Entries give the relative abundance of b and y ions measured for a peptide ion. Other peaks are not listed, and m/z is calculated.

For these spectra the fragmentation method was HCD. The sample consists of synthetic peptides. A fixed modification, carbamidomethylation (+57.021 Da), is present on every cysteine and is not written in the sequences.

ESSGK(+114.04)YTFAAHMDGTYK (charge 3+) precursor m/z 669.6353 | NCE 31
702.816 ... 100 "y(12)^2"
621.285 ... 45 "y(11)^2"
426.189 ... 43 "y(7)^2"
851.372 ... 43 "y(7)"
714.313 ... 42 "y(6)"
852.396 ... 37 "y(14)^2"
922.409 ... 33 "y(8)"
147.113 ... 28 "y(1)"
570.761 ... 28 "y(10)^2"
993.446 ... 27 "y(9)"
497.227 ... 21 "y(9)^2"
895.912 ... 21 "y(15)^2"
468.245 ... 20 "y(4)"
583.272 ... 18 "y(5)"
823.885 ... 18 "y(13)^2"
461.708 ... 17 "y(8)^2"
310.176 ... 16 "y(2)"
1140.514 ... 16 "y(10)"
1241.562 ... 11 "y(11)"
217.082 ... 10 "b(2)"
1404.625 ... 5 "y(12)"
939.428 ... 4 "y(16)^2"
603.273 ... 3 "b(5)"

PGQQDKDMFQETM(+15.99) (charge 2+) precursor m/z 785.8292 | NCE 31
267.101 ... 100 "y(2)"
166.053 ... 87 "y(1)"
526.226 ... 32 "b(5)"
1047.456 ... 30 "b(9)"
1304.558 ... 26 "b(11)"
283.140 ... 25 "b(3)"
1175.515 ... 23 "b(10)"
900.388 ... 20 "b(8)"
654.321 ... 19 "b(6)"
652.782 ... 17 "b(11)^2"
411.199 ... 15 "b(4)"
703.306 ... 15 "b(12)^2"
769.348 ... 15 "b(7)"
396.144 ... 11 "y(3)"
588.261 ... 10 "b(10)^2"
524.202 ... 9 "y(4)"
671.271 ... 8 "y(5)"
155.081 ... 6 "b(2)"
1160.460 ... 6 "y(9)"
1288.518 ... 6 "y(10)"
1405.605 ... 6 "b(12)"
644.763 ... 5 "y(10)^2"
1045.433 ... 5 "y(8)"

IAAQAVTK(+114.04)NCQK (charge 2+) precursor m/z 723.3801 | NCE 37
185.128 ... 100 "b(2)"
892.431 ... 96 "y(6)"
1062.536 ... 83 "y(8)"
549.245 ... 58 "y(4)"
991.499 ... 56 "y(7)"
791.383 ... 47 "y(5)"
435.202 ... 38 "y(3)"
256.166 ... 27 "b(3)"
1261.632 ... 14 "y(10)"
147.113 ... 12 "y(1)"
384.224 ... 11 "b(4)"
455.261 ... 9 "b(5)"
1190.595 ... 9 "y(9)"
275.171 ... 6 "y(2)"

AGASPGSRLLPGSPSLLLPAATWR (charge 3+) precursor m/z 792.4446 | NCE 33
701.373 ... 100 "y(6)"
910.510 ... 30 "b(10)"
814.457 ... 26 "y(7)"
927.541 ... 18 "y(8)"
1151.617 ... 14 "b(13)"
1045.099 ... 10 "y(20)^2"
351.190 ... 9 "y(6)^2"
684.342 ... 7 "b(8)"
604.320 ... 6 "y(5)"
1224.710 ... 6 "y(11)"
175.119 ... 5 "y(1)"
287.135 ... 5 "b(4)"
533.283 ... 5 "y(4)"
200.103 ... 4 "b(3)"
576.312 ... 4 "b(13)^2"
668.354 ... 4 "b(15)^2"
724.896 ... 4 "b(16)^2"
797.426 ... 4 "b(9)"
1040.625 ... 4 "y(9)"
1127.657 ... 4 "y(10)"
1064.585 ... 3 "b(12)"
1335.702 ... 3 "b(15)"
129.066 ... 2 "b(2)"
462.246 ... 2 "y(3)"
1448.786 ... 2 "b(16)"
1465.816 ... 2 "y(14)"
361.198 ... 1 "y(2)"
407.732 ... 1 "y(7)^2"
781.438 ... 1 "b(17)^2"
1561.870 ... 1 "b(17)"

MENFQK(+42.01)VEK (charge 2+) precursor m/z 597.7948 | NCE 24
934.499 ... 100 "y(7)"
261.090 ... 51 "b(2)"
820.456 ... 29 "y(6)"
673.388 ... 27 "y(5)"
1063.542 ... 27 "y(8)"
375.133 ... 17 "b(3)"
545.329 ... 17 "y(4)"
276.155 ... 11 "y(2)"
467.753 ... 11 "y(7)^2"
147.113 ... 9 "y(1)"
375.224 ... 9 "y(3)"
532.275 ... 7 "y(8)^2"
522.202 ... 5 "b(4)"
919.434 ... 4 "b(7)"
650.260 ... 3 "b(5)"
1048.477 ... 3 "b(8)"
410.732 ... 2 "y(6)^2"

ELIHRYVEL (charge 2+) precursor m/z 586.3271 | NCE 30
243.134 ... 100 "b(2)"
816.436 ... 90 "y(6)"
520.780 ... 84 "b(8)^2"
465.264 ... 52 "y(7)^2"
408.722 ... 51 "y(6)^2"
929.520 ... 44 "y(7)"
456.259 ... 41 "b(7)^2"
679.377 ... 40 "y(5)"
406.724 ... 27 "b(6)^2"
911.510 ... 21 "b(7)"
521.806 ... 15 "y(8)^2"
132.102 ... 11 "y(1)"
649.378 ... 10 "b(5)"
261.145 ... 9 "y(2)"
812.441 ... 9 "b(6)"
1040.552 ... 9 "b(8)"
493.277 ... 6 "b(4)"
356.218 ... 4 "b(3)"
325.193 ... 3 "b(5)^2"
360.213 ... 3 "y(3)"
523.276 ... 1 "y(4)"
1042.604 ... 1 "y(8)"

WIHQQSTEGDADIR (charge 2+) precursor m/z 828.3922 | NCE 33
288.203 ... 100 "y(2)"
678.811 ... 66 "y(12)^2"
437.230 ... 34 "b(3)"
1091.496 ... 24 "y(10)"
1219.555 ... 22 "y(11)"
963.438 ... 21 "y(9)"
474.267 ... 16 "y(4)"
646.315 ... 11 "y(6)"
1356.614 ... 11 "y(12)"
175.119 ... 10 "y(1)"
565.288 ... 8 "b(4)"
876.406 ... 7 "y(8)"
1368.582 ... 6 "b(12)"
693.347 ... 5 "b(5)"
735.353 ... 5 "y(13)^2"
775.358 ... 5 "y(7)"
1182.517 ... 3 "b(10)"
300.171 ... 2 "b(2)"
403.230 ... 2 "y(3)"
1010.469 ... 2 "b(8)"
589.294 ... 1 "y(5)"
780.379 ... 1 "b(6)"

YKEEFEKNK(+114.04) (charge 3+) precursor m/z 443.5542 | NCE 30
292.166 ... 100 "b(2)"
550.251 ... 48 "b(4)"
261.156 ... 46 "y(1)"
534.753 ... 42 "b(8)^2"
421.208 ... 41 "b(3)"
697.319 ... 30 "b(5)"
503.294 ... 26 "y(3)"
826.362 ... 25 "b(6)"
583.296 ... 23 "y(8)^2"
349.163 ... 22 "b(5)^2"
954.457 ... 22 "b(7)"
375.199 ... 20 "y(2)"
779.405 ... 16 "y(5)"
632.336 ... 13 "y(4)"
275.629 ... 7 "b(4)^2"
413.685 ... 7 "b(6)^2"
1068.500 ... 7 "b(8)"

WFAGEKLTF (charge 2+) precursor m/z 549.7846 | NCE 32
765.414 ... 100 "y(7)"
166.086 ... 54 "y(1)"
912.483 ... 46 "y(8)"
334.155 ... 44 "b(2)"
267.134 ... 37 "y(2)"
694.377 ... 35 "y(6)"
508.313 ... 26 "y(4)"
832.435 ... 10 "b(7)"
591.256 ... 6 "b(5)"
637.356 ... 6 "y(5)"
933.483 ... 6 "b(8)"
380.218 ... 1 "y(3)"
462.214 ... 1 "b(4)"

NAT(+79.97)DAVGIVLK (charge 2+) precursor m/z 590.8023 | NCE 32
529.371 ... 100 "y(5)"
628.439 ... 78 "y(6)"
814.503 ... 75 "y(8)"
147.113 ... 67 "y(1)"
699.476 ... 62 "y(7)"
359.265 ... 52 "y(3)"
260.197 ... 51 "y(2)"
186.087 ... 48 "b(2)"
995.517 ... 15 "y(9)"
472.349 ... 10 "y(4)"
482.128 ... 10 "b(4)"
709.255 ... 8 "b(7)"

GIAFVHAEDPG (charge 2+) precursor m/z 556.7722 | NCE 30
173.092 ... 100 "y(2)"
940.452 ... 36 "b(9)"
171.113 ... 28 "b(2)"
942.432 ... 26 "y(9)"
242.150 ... 14 "b(3)"
288.119 ... 12 "y(3)"
871.394 ... 10 "y(8)"
825.425 ... 9 "b(8)"
625.258 ... 8 "y(6)"
724.326 ... 8 "y(7)"
625.346 ... 6 "b(6)"
696.383 ... 5 "b(7)"
389.218 ... 3 "b(4)"
488.287 ... 2 "b(5)"
471.719 ... 1 "y(9)^2"

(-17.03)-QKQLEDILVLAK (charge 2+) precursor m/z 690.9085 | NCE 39
218.150 ... 100 "y(2)"
331.234 ... 85 "y(3)"
240.134 ... 84 "b(2)"
147.113 ... 72 "y(1)"
368.193 ... 62 "b(3)"
430.302 ... 34 "y(4)"
481.277 ... 19 "b(4)"
543.386 ... 16 "y(5)"
838.430 ... 14 "b(7)"
725.346 ... 13 "b(6)"
900.540 ... 13 "y(8)"
771.497 ... 11 "y(7)"
610.320 ... 8 "b(5)"
656.471 ... 8 "y(6)"
951.515 ... 8 "b(8)"
1013.624 ... 8 "y(9)"
1050.583 ... 3 "b(9)"
1141.683 ... 1 "y(10)"